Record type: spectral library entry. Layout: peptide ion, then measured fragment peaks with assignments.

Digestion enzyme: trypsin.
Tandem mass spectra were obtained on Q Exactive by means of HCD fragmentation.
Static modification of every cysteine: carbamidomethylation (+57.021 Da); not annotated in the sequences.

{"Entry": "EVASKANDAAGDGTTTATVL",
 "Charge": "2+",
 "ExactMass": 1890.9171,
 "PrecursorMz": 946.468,
 "moz": [173.129,185.093,201.124,203.103,216.135,229.119,231.171,254.149,256.130,274.140,357.177,586.323,635.292,644.299,658.314,668.297,676.809,677.319,685.811,700.359,718.325,727.337,736.341,797.377,804.365,813.373,815.391,822.382,886.422,901.397,939.441,957.473,958.463,1111.496,1129.518,1130.506,1186.527,1269.567,1287.593,1288.563],
 "i": [523,285,1000,134,244,344,346,344,664,147,224,255,248,250,330,121,333,248,417,124,301,508,397,254,274,301,249,138,251,137,145,595,309,128,564,127,230,217,481,120],
 "annotation": ["","int TT-H2O","a2","int TT","int SK","b2","y2","","int TTA-H2O","int TTA","","b6","b14-H2O^2","b14^2","","","","","b15-H2O^2","b7","","","b16-H2O^2","b8-H2O","","","b8","b18-H2O^2","b9","","b10-H2O","b10","","b12-H2O","b12","","b13","b14-H2O","b14",""]}
Estimated confidence: 0.99